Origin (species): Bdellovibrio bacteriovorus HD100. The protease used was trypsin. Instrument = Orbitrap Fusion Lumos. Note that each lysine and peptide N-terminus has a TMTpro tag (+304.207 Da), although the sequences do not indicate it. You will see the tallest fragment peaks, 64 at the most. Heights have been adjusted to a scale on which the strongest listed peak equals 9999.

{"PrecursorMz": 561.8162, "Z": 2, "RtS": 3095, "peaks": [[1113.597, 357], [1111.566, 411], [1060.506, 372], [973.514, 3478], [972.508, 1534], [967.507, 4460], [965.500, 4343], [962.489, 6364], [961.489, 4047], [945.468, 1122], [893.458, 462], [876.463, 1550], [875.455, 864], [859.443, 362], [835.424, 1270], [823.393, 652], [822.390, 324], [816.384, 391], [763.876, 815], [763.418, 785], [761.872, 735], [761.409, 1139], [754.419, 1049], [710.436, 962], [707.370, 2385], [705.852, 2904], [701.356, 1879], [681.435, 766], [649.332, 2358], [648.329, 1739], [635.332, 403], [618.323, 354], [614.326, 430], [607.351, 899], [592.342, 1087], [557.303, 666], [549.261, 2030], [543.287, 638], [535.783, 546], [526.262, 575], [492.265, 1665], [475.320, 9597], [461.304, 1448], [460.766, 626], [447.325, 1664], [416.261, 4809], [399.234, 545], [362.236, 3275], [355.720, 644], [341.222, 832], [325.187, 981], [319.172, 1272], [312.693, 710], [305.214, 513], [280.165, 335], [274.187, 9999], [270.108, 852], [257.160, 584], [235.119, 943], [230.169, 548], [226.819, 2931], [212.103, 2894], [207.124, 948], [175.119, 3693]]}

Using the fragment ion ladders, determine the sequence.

Precursor m/z 561.8162 at 2+ works out to 1121.618 Da neutral mass.

The b-ion series, read from the N-terminus, with a start of 1.007 (one proton):
b1 362.236: +361.229 = G with the terminal +304.21
b2 461.304: +99.068 = V
b3 592.342: +131.038 = M
b4 707.370: +115.028 = D
b5 835.424: +128.054 = Q
Final b -> MH+ less water: 269.19 = a gap consistent with L/I + R

Together the steps give GVMDQ[269.19 Da], with each open stretch written as its mass.

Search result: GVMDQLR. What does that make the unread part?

269.19: LR, 269.185 by calculation
The whole peptide comes to 1121.619 Da, against 1121.618 measured.

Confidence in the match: 95%
Fragment ions: 175.12 = y(1), 305.21 = whole tag, 362.24 = b(1), 399.23 = y(3)-NH3, 416.26 = y(3), 461.30 = b(2), 592.34 = b(3), 707.37 = b(4), 835.42 = b(5)
Likely also present: GIPHPNIVTESGR, charge 3, m/z 560.98; its peaks: 319.17 = y(3), 475.32 = b(2), 549.26 = y(5), 648.33 = y(6), 761.41 = y(7), 875.46 = y(8), 972.51 = y(9)